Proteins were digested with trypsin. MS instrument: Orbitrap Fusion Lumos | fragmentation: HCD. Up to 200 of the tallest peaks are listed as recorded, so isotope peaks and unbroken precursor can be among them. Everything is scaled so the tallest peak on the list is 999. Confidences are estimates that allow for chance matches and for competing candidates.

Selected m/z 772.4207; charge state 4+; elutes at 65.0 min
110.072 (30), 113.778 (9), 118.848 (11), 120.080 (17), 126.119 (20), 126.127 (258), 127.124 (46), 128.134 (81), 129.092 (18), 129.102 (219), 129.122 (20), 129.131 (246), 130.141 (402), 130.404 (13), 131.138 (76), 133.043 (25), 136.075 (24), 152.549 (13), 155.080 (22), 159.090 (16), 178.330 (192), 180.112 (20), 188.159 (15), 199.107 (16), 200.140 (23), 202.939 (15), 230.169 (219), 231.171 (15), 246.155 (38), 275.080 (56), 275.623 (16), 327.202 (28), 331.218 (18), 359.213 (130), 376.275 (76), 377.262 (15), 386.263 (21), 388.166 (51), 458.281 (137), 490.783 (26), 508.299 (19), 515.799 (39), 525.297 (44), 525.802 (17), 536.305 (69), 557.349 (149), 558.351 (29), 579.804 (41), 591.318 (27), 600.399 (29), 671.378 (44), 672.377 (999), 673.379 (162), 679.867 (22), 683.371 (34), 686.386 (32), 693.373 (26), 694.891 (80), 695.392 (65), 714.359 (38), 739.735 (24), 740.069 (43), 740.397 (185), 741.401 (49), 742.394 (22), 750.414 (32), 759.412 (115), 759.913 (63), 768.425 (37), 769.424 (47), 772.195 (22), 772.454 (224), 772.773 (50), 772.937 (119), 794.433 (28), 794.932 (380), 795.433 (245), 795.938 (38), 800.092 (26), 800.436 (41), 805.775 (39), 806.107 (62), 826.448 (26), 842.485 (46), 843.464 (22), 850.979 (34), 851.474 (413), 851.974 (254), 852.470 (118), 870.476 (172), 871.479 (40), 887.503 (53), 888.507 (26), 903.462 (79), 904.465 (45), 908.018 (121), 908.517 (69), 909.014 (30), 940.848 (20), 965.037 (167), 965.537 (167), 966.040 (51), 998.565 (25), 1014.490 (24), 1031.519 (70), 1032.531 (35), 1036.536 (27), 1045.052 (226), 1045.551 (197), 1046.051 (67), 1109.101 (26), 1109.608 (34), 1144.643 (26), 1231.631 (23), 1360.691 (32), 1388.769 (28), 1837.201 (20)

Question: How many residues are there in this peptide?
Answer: It has 20 residues.

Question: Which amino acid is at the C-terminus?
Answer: K (lysine).

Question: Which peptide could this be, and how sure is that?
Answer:
  EVVDPTK(+229.16)C(+57.02)NLLAEK(+229.16)QYGFC(+57.02)K(+229.16) (confidence 0.99)

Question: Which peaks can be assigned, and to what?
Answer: 851.474 [y10++]; 130.141 [tag reporter]; 794.932 [y9++]; 126.127 [tag reporter]; 851.974 [y10++ M+1]; 129.131 [tag reporter]; 795.433 [y9++ M+1]; 1045.052 [y13++]; 230.169 [whole tag]; 1045.551 [y13++ M+1]; 740.397 [y4]; 965.537 [y12++ M+1]; 965.037 [y12++]; 908.018 [y11++]; 852.470 [y10++ M+2]; 759.412 [y8++]; 128.134 [tag reporter]; 694.891 [y7++]; 903.462 [y5]; 376.275 [y1]; 131.138 [tag reporter]; 1031.519 [y6]; 908.517 [y11++ M+1]; 536.305 [y2]; 1046.051 [y13++ M+2]; 695.392 [y7++ M+1]; 759.913 [y8++ M+1]; 275.080 [internal-C(+57.02)N]; 388.166 [internal-C(+57.02)NL]; 966.040 [y12++ M+2]; 741.401 [y4 M+1]; 127.124 [tag reporter]; 904.465 [y5 M+1]; 579.804 [b8++]; 795.938 [y9++ M+2]; 1032.531 [y6 M+1]; 683.371 [y3]; 750.414 [y8-H2O++]; 909.014 [y11++ M+2]; 1388.769 [y7]; 1036.536 [y13-NH3++]; 693.373 [b10++]; 490.783 [b7-H2O++]; 133.043 [immonium C(cam)]; 998.565 [b7]; 136.075 [immonium Y]; 1014.490 [y6-NH3]; 126.119 [tag reporter]; 120.080 [immonium F]; 199.107 [internal-PT]; 231.171 [whole tag M+1]

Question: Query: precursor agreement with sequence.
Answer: The computed m/z is 772.4210; the error is therefore -0.4 ppm.

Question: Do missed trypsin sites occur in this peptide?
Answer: Cleavage was missed after K7 and K14, for a total of 2.

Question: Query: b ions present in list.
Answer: b7, b8 and b10.

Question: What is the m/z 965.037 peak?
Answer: The ion at m/z 965.037 is y12++, corresponding to the last 12 residues (NLLAEKQYGFCK), charge 2+.